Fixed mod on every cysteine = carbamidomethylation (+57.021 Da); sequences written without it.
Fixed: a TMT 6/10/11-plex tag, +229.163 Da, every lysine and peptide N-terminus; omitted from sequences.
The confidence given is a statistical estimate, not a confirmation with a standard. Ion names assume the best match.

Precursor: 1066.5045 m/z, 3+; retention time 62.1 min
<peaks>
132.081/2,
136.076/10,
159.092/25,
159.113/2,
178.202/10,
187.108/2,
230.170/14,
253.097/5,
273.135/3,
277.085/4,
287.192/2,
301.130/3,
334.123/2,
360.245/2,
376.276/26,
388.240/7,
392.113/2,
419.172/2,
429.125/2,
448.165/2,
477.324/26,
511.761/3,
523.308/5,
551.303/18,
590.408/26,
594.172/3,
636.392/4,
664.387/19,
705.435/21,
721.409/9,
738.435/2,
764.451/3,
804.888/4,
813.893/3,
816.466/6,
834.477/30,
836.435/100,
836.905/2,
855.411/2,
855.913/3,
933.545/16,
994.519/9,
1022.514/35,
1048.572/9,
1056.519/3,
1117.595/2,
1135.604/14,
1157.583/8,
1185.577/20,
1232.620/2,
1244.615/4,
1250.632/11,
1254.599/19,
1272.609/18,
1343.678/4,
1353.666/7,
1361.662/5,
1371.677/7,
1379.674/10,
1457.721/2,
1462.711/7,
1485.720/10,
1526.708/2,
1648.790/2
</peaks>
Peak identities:
m/z 376.276: y1 +K
m/z 477.324: y2 +T
m/z 590.408: y3 +L
m/z 705.435: y4 +D
m/z 834.477: y5 +E
m/z 933.545: y6 +V
m/z 1048.572: y7 +D
m/z 1135.604: y8 +S
m/z 1250.632: y9 +D
m/z 1379.674: y10 +E
m/z 1526.708: y11 +M[Oxidation]
m/z 287.192: b1 +G
m/z 388.240: b2 +T
m/z 551.303: b3 +Y
m/z 664.387: b4 +L
m/z 721.409: b5 +G
m/z 836.435: b6 +D
m/z 1022.514: b7 +W
m/z 1185.577: b8 +Y
m/z 1272.609: b9 +S
m/z 1371.677: b10 +V
m/z 1485.720: b11 +N
m/z 816.466: y5-H2O
m/z 1117.595: y8-H2O
m/z 1232.620: y9-H2O
m/z 1361.662: y10-H2O
m/z 1462.711: y11-CH4SO
m/z 1648.790: y12-CH4SO
m/z 1254.599: b9-H2O
m/z 1353.666: b10-H2O
m/z 360.245: a2
m/z 523.308: a3
m/z 636.392: a4
m/z 994.519: a7
m/z 1157.583: a8
m/z 1244.615: a9
m/z 1343.678: a10
m/z 1457.721: a11
m/z 159.113: internal-SV-CO
m/z 187.108: internal-SV
m/z 273.135: internal-NW-CO
m/z 277.085: internal-M[Oxidation]E
m/z 301.130: internal-NW
m/z 334.123: internal-WM[Oxidation]
m/z 392.113: internal-M[Oxidation]ED
m/z 448.165: internal-NWM[Oxidation]
m/z 136.076: immonium Y
m/z 159.092: immonium W
m/z 230.170: tag ion
Peptide: GTYLGDWYSVNWM[Oxidation]EDSDVEDLTK (confidence 99%)
Formula: C137[13C]8H211N29[15N]2O48S
Precursor mass error: -1.1 ppm
Share of listed intensity explained: 92%
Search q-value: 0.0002
Species: Mus musculus
Residues the ladder does not order: none

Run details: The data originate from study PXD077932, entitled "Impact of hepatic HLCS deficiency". The sample was prepared from Mus musculus. The sample: run type: fraction series; material: liver; genotype: Hlcs floxed; time: 24 h fasted; tmt mix: eGFP-injected control and iCre-injected Hlcs liver knockout; fraction: 1. Digested with trypsin. Fragmentation by HCD; spectra measured on Orbitrap Fusion Lumos.